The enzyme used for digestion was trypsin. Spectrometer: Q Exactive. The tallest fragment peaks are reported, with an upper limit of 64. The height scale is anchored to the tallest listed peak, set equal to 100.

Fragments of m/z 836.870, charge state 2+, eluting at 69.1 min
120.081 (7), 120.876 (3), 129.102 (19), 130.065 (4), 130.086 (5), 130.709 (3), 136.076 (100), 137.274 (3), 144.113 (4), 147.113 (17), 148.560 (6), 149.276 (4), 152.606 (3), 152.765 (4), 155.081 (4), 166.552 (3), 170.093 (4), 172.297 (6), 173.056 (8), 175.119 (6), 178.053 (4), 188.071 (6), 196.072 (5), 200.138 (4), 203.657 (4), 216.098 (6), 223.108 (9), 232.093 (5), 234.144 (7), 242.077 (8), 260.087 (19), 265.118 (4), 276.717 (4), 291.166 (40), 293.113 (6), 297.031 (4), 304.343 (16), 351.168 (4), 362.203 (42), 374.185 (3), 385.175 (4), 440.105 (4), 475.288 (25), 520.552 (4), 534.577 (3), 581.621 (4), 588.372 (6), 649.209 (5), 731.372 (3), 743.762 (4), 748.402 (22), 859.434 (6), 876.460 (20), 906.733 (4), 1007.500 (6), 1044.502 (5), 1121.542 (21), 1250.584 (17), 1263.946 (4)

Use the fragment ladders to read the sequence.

Converting the precursor at m/z 836.870 (2+) to neutral mass gives 1671.725 Da.

y series, read from the C-terminus, starting from water plus a proton (19.018):
y1 147.113: +128.095 = K
y2 234.144: +87.031 = S
y3 291.166: +57.022 = G
y4 362.203: +71.037 = A
y5 475.288: +113.085 = L/I
y6 588.372: +113.084 = L/I
y7 748.402: +160.030 = C(+57.02)
y8 876.460: +128.058 = Q
y9 1007.500: +131.040 = M
y10 1121.542: +114.042 = N
y11 1250.584: +129.042 = E
From: last y ion; to: whole peptide (MH+); difference: 422.15 = an unread stretch

Reading the b ions from the N-terminus, with a proton (1.007) as the start:
b2 173.056: +172.049 = possibly D + G
b3 260.087: +87.031 = S

Between the cleavages of b 260.087 and y 1250.584, by the precursor mass: 163.07 = Y

These singly charged ions give only part of the sequence: (172.049 Da)SYENMQC(+57.02)LLAGSK. L = Leu or Ile.

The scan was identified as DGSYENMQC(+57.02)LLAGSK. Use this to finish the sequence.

Gap 172.049 -> DG (172.048)
Peptide mass: 1671.723 Da (calculated).

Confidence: 99%
Ions assigned: 136.076 (imm Y) | 362.203 (y4) | 291.166 (y3) | 475.288 (y5) | 748.402 (y7) | 1121.542 (y10) | 876.460 (y8) | 260.087 (b3) | 129.102 (y1-H2O) | 147.113 (y1) | 1250.584 (y11) | 173.056 (b2) | 242.077 (b3-H2O) | 234.144 (y2) | 293.113 (internal YE) | 1007.500 (y9) | 588.372 (y6) | 859.434 (y8-NH3) | 216.098 (internal AGS) | 232.093 (a3) | 649.209 (b6-NH3) | 130.086 (y1-NH3) | 265.118 (internal YE-CO) | 731.372 (y7-NH3)